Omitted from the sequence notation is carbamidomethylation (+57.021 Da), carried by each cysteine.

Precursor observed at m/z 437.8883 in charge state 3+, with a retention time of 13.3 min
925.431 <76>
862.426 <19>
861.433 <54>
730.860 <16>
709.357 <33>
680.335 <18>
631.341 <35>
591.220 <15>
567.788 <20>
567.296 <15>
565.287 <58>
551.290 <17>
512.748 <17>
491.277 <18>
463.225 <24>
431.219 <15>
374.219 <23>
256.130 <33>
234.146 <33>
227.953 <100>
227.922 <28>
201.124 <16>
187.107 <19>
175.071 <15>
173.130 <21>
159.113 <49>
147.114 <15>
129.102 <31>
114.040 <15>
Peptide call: ISSVSEAM(+15.99)KESK (prob. 99%)
Monoisotopic mass: 1310.6388 Da
Precursor mass error: +3.3 ppm
Backbone bonds with an ion: 7 of 11
From protein: MICOS complex subunit MIC60 (Immt, A0AAX6P6D9)
Location: 123-134
Species: Heterocephalus glaber
Order taken from the database: I1-S2, S5-E6, A7-M8, K9-E10
Labelled peaks:
129.102,y1-H2O
147.114,y1
173.130,a2
201.124,b2
234.146,y2
431.219,y8-CH4SO^2
463.225,y8^2
491.277,y4
512.748,y9^2
709.357,y6
861.433,y8-CH4SO
925.431,y8

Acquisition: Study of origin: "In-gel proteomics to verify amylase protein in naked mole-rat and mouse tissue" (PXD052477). The study covers Mus musculus and Heterocephalus glaber. Sample conditions: extract: in-gel tryptic digest. Digestion of the proteins employed trypsin. The mass spectrometer used was Orbitrap Exploris 480, with HCD as the fragmentation method.